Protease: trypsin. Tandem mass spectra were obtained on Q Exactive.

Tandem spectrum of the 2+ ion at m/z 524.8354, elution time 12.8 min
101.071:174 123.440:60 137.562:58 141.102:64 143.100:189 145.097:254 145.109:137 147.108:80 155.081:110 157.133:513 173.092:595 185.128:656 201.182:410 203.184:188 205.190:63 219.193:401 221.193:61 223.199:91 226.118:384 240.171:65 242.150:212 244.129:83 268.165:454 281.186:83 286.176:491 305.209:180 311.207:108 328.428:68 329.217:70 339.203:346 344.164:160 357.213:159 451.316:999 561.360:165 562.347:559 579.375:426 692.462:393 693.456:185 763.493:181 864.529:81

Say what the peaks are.
y1 (451.32), y2 (579.38), y3 (692.46), y4 (763.49), y5 (864.53), b2 (185.13), b3 (286.18), b4 (357.21), y2-NH3 (562.35), b3-H2O (268.17), b4-H2O (339.20), a2 (157.13), a4 (329.22), AT-CO internal (145.10), AT-H2O internal (155.08), AT internal (173.09), ATA-H2O internal (226.12), LQ internal (242.15), ATA internal (244.13), Imm-Q (101.07)

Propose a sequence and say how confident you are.
- LATALQK(+304.21) (confident)